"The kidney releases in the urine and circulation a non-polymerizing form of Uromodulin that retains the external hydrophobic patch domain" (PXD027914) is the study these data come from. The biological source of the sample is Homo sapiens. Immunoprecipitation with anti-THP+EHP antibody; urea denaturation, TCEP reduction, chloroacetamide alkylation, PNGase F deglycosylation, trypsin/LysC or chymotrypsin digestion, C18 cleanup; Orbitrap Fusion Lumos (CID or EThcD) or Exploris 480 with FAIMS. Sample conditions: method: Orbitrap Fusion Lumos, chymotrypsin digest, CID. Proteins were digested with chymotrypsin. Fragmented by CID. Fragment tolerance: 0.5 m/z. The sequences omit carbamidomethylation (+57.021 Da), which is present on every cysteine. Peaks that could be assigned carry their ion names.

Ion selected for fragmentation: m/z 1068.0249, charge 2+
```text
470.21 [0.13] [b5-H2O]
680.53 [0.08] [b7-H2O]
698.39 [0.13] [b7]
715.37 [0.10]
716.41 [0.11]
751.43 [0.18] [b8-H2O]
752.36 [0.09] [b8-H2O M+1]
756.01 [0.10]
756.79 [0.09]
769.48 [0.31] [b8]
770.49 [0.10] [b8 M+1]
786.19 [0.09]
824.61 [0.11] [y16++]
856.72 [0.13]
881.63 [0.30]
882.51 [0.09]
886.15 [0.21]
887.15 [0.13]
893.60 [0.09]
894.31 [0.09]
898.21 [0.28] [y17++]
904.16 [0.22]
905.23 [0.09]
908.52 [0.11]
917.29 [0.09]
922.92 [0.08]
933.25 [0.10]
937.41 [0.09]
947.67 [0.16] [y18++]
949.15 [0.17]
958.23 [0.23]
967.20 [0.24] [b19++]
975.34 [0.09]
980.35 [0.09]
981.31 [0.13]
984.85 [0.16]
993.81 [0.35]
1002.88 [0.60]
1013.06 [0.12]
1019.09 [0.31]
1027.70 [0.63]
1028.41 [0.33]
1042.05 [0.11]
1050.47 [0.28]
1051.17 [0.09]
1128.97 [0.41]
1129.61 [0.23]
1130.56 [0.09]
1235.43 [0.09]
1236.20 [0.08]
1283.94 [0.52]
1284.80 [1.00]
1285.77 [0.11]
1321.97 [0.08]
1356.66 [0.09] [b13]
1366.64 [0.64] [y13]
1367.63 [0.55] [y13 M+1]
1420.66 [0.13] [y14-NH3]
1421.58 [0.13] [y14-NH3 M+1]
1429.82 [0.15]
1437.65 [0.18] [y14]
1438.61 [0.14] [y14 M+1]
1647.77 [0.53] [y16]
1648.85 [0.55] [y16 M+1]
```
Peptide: GPSVFPLAPCSRSTSESTAAL - 90%
Mods: only the fixed ones; Theoretical neutral mass: 2134.0365 Da; Error: -0.6 ppm; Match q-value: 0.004; Precursor neutral mass: 2134.035 Da; Cleavage: one end was not made by the enzyme